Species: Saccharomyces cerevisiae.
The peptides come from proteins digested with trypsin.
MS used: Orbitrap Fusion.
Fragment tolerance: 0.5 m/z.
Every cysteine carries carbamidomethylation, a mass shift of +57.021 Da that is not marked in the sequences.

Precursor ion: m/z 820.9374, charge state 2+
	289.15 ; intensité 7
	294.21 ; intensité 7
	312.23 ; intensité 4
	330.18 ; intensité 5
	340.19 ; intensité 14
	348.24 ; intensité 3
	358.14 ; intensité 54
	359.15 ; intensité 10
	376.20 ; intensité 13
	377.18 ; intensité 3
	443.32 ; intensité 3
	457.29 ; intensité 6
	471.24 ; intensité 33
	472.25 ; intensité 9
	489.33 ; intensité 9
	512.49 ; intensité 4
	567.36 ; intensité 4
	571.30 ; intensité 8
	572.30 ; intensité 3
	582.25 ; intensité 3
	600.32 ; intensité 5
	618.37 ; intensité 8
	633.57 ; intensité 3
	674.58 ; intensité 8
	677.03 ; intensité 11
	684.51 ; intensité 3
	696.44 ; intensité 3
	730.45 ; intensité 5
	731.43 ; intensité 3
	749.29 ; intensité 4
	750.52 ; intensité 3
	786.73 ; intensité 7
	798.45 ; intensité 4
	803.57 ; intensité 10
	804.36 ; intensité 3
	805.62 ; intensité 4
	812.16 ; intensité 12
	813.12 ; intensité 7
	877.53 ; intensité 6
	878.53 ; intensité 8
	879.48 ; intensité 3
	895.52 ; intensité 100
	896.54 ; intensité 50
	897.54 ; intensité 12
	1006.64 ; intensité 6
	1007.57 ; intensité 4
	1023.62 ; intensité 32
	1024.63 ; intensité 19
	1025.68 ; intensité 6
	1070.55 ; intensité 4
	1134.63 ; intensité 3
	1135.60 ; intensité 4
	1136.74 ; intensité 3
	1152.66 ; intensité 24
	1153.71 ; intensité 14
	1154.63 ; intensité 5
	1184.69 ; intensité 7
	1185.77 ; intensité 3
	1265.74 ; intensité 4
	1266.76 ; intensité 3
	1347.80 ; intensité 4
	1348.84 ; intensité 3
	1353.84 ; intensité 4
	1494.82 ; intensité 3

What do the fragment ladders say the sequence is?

Precursor: m/z 820.9374; charge: 2+; neutral mass: 1639.860 Da.

y-ion series, C-terminus onward, starting at 19.018 (water plus a proton):
y2 294.21: +275.19 = possibly C(+57.02) + D, or F + K/Q, or K/Q + M(+15.99) (order not shown)
y3 457.29: +163.08 = Y
y4 571.30: +114.01 = N
y5 684.51: +113.21 = L/I
y6 798.45: +113.94 = N
y7 895.52: +97.07 = P
y8 1023.62: +128.10 = K/Q
y9 1152.66: +129.04 = E
y10 1265.74: +113.08 = L/I
Taking the last y ion from MH+ leaves 375.13 = a gap, left open

Series: b; read from: N-terminus; start: a proton (1.007):
b2 289.15: +288.14 = possibly C(+57.02) + K/Q (order not shown)
b3 376.20: +87.05 = S
b4 489.33: +113.13 = L/I
b5 618.37: +129.04 = E
b 1070.55: +452.18 = a gap, left open
b 1184.69: +114.14 = N
b 1347.80: +163.11 = Y
b 1494.82: +147.02 = F
MH+ minus water minus the last b ion: 128.04 = K/Q

What the steps support is <288.14>SLE(K/Q)PNLNYF(K/Q); they leave the rest open. Leu and Ile weigh the same, so both are written L.

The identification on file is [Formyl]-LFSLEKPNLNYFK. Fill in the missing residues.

- [Formyl]-LF: calculated 288.147, observed 288.14
Peptide mass: 1639.861 Da (calculated).

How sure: good
Assigned peaks:
289.15	b2
294.21	y2
348.24	a3
358.14	b3-H2O
359.15	b3-H2O 13C
376.20	b3
377.18	b3 13C
457.29	y3
471.24	b4-H2O
472.25	b4-H2O 13C
489.33	b4
512.49	y8²⁺
571.30	y4
572.30	y4 13C
600.32	b5-H2O
618.37	b5
633.57	y10²⁺
677.03	y11²⁺
684.51	y5
798.45	y6
812.16	precursor-H2O²⁺
877.53	y7-H2O
878.53	y7-NH3
879.48	y7-NH3 13C
895.52	y7
896.54	y7 13C
1006.64	y8-NH3
1007.57	y8-NH3 13C
1023.62	y8
1024.63	y8 13C
1070.55	b9
1134.63	y9-H2O
1135.60	y9-NH3
1136.74	y9-NH3 13C
1152.66	y9
1153.71	y9 13C
1184.69	b10
1185.77	b10 13C
1265.74	y10
1266.76	y10 13C
1347.80	b11
1348.84	b11 13C
1494.82	b12